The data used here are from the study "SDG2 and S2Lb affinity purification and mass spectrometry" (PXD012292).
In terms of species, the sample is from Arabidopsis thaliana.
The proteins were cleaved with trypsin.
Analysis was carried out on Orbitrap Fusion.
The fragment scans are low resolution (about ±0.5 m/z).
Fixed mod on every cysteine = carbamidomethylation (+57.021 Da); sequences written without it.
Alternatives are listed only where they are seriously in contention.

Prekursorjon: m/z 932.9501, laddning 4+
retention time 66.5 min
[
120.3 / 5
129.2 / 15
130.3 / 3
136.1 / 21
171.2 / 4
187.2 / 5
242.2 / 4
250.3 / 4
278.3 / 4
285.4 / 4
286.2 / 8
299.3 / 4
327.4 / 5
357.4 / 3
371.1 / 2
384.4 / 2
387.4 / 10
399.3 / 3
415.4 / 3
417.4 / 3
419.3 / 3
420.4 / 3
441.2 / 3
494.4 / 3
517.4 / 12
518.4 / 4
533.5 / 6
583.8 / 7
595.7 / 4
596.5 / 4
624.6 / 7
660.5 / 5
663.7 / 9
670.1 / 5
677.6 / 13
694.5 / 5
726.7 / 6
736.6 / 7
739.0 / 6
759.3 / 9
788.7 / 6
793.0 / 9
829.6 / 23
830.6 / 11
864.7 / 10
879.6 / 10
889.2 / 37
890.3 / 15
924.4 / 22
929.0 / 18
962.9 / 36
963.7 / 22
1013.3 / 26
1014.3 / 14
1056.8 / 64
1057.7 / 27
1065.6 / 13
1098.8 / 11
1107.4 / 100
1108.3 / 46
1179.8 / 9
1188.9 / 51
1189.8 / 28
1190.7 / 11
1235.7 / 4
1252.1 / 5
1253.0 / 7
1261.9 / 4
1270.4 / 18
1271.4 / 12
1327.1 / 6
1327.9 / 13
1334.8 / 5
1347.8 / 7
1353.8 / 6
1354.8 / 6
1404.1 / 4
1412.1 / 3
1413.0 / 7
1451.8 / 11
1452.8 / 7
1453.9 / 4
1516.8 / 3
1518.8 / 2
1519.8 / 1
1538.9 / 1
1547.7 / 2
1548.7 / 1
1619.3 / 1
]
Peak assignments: immonium F 120.3, y1-H2O 129.2, immonium Y 136.1, b2 242.2, b3 357.4, y7 2+ 415.4, y4 517.4, y4 iso1 518.4, b6 660.5, b12 2+ 677.6, b13 2+ 759.3, y13 2+ 788.7, y20 3+ 793.0, y7 829.6, y7 iso1 830.6, y15 2+ 889.2, y16 2+ 962.9, y17 2+ 1013.3, y18 2+ 1056.8, y19 2+ 1107.4, y20-H2O 2+ 1179.8, y20 2+ 1188.9, y21 2+ 1270.4, b12 1353.8, b12 iso1 1354.8, y12 1413.0, b13 1516.8
Peptide call: LKDSTDFVGLNYYTSTFSNYNEKPDPSKPSWK, probability 99%
Formula: C170H246N40O55
Monoisotopic mass: 3727.7682 Da
Error: +0.8 ppm
Bonds covered: 14 of 31
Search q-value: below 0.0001
Source protein: Beta-glucosidase 21 (BGLU21, Q9C525)
Protein positions: 334-365
Residues the ladder does not order: L1-K2, S4-D6, F7-N11, S18-N19, N21-D25, P26-K28, P29-K32